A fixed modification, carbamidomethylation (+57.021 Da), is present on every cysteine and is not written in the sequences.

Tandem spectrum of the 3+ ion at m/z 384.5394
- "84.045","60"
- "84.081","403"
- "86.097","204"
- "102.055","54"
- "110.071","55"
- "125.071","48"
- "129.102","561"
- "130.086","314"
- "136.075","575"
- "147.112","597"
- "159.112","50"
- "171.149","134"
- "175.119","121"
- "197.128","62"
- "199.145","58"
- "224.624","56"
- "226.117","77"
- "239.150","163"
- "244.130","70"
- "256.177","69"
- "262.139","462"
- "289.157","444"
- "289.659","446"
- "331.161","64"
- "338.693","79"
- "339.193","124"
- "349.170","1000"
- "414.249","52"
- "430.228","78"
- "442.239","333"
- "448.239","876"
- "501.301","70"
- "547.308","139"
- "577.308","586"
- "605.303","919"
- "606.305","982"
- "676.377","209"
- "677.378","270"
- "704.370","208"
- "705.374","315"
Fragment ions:
- y1, 147.112
- y2, 262.139
- y3, 349.170
- y4, 448.239
- y4(2+), 224.624
- y5, 547.308
- b2, 256.177
- b4, 442.239
- b5, 605.303
- b6, 704.370
- y1-H2O, 129.102
- y1-NH3, 130.086
- y2-H2O, 244.130
- y3-H2O, 331.161
- y4-H2O, 430.228
- b2-NH3, 239.150
- a5, 577.308
- a6, 676.377
- int. VV-CO, 171.149
- int. VV, 199.145
- imm. E-H2O, 84.045
- imm. K-NH3, 84.081
- imm. E, 102.055
- imm. Y, 136.075
Best hit: VREGYVVSDK
Reliability: firm
Modified residues: none
Formula: C50H82N14O17
Precursor mass error: -1.6 ppm
Share of listed intensity explained: 70%
Bonds covered: 7 of 9
Source protein: Small ribosomal subunit protein uS17 (rpsQ, A0A9R0U646)
Protein's organism: Amycolatopsis mediterranei

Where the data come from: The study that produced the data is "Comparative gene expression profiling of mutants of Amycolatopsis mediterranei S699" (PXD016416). Sample from Amycolatopsis mediterranei S699. Sample conditions: material: cells. Digest: trypsin. MS instrument: Q Exactive.